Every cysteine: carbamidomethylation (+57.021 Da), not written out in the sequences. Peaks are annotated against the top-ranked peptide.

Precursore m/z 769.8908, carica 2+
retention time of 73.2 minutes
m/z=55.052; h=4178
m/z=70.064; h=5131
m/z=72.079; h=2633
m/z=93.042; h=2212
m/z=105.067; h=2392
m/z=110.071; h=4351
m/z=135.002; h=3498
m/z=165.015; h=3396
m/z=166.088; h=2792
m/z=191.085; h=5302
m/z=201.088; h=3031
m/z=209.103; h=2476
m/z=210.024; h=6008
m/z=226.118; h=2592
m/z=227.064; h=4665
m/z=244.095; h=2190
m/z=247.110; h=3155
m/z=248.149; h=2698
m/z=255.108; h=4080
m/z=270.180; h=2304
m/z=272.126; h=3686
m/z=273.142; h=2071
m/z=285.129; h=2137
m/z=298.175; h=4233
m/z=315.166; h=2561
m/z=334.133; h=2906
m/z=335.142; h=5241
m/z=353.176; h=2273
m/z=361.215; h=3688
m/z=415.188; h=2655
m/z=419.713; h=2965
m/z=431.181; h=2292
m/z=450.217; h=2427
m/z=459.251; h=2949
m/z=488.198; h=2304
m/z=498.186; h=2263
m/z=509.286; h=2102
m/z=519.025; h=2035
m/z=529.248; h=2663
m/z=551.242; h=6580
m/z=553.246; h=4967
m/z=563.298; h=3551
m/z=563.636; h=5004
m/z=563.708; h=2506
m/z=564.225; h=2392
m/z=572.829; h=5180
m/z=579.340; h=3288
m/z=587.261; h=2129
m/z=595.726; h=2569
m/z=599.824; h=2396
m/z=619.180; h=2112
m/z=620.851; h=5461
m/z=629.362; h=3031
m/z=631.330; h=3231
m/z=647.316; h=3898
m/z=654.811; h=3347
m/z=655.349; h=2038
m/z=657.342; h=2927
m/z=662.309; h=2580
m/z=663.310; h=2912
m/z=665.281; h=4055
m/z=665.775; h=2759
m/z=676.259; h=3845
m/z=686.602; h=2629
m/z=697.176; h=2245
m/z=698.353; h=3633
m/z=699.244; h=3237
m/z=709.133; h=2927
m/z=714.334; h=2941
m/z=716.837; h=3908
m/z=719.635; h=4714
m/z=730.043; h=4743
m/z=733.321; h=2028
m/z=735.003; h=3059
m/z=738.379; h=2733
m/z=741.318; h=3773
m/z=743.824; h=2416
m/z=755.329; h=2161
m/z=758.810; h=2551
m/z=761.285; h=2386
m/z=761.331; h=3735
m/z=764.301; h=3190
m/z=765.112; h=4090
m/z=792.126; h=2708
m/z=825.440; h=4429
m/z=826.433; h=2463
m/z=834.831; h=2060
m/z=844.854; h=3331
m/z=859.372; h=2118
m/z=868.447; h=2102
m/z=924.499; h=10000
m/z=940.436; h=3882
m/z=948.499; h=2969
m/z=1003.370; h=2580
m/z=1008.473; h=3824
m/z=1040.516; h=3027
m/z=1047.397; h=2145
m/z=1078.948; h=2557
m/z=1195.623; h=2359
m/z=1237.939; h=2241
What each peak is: 72.079 -> imm. V; 227.064 -> b2-H2O+; 450.217 -> y4+; 498.186 -> b5-H2O+; 563.298 -> y5+; 714.334 -> b7+; 825.440 -> y7+; 859.372 -> b8-H2O+; 924.499 -> y8+; 1195.623 -> y11+
Candidate peptides:
1) EDVDGVVYVLDSTK (confidence 90%)
PTMs: none | Chemical formula: C67H107N15O26 | Precursor error: +10.3 ppm | Explained intensity: 12% | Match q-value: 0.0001 | Taxon: Haloferax mediterranei | Observed mass: 1537.767 Da | Order not shown by the fragments: E1-V3, D4-V6, Y8-V9, D11-K14

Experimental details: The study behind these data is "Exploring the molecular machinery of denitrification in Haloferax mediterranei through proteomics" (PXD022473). Species of origin: Haloferax mediterranei ATCC 33500. The digest was prepared with trypsin. How were the ions fragmented? By CID.